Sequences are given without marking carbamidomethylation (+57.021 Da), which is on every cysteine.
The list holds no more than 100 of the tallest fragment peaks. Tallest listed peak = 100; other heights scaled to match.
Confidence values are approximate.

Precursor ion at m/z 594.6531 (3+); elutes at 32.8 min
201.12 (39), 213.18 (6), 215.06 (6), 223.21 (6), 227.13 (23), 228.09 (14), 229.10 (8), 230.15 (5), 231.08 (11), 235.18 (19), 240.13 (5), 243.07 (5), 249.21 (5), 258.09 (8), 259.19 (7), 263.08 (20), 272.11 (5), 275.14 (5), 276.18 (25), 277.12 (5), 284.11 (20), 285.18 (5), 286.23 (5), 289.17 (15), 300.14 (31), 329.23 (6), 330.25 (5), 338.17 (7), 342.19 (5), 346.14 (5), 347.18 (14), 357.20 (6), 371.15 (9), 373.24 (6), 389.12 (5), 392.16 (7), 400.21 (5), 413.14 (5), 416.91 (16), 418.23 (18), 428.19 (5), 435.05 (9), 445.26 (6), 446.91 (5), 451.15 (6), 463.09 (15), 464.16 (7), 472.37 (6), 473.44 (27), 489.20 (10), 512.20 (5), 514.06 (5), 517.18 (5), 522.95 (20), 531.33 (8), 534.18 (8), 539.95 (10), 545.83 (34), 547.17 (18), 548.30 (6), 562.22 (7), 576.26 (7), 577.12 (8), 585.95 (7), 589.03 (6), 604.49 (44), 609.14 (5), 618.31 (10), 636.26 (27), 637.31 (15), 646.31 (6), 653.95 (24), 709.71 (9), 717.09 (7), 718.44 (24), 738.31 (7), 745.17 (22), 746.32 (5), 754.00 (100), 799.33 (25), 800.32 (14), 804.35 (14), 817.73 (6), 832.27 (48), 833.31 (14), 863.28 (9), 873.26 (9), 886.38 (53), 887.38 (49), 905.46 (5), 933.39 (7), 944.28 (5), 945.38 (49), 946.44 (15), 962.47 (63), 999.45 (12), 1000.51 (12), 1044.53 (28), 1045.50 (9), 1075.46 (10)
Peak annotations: 215.06 is y2-NH3+; 258.09 is b2-H2O+; 276.18 is b2+; 289.17 is y3+; 347.18 is b3+; 400.21 is y4-H2O+; 416.91 is y7++; 418.23 is y4+; 522.95 is y9++; 545.83 is y14+++; 547.17 is y5+; 548.30 is y5+ isotope; 604.49 is y10++; 618.31 is b10++; 653.95 is y11++; 718.44 is y12++; 738.31 is b6+; 745.17 is y6+; 746.32 is y6+ isotope; 754.00 is y13++; 804.35 is b14++; 832.27 is y7+; 833.31 is y7+ isotope; 945.38 is y8+; 946.44 is y8+ isotope; 1044.53 is y9+; 1045.50 is y9+ isotope
Peptide: FKAEVYVLSK(+70.04)EEGGR (confidence 0.30)

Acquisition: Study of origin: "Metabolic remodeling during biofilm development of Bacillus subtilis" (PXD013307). Derived from Bacillus subtilis subsp. subtilis NCIB 3610 = ATCC 6051 = DSM 10. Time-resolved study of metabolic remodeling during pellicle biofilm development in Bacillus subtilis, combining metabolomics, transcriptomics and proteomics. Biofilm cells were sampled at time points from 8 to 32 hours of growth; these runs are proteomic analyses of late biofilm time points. Sample conditions: strain: NCIB 3610; material: pellicle biofilm cells; time: 28 h. Proteolytic enzyme: trypsin. Acquired with HCD fragmentation. The fragment scans are low resolution (about ±0.5 m/z).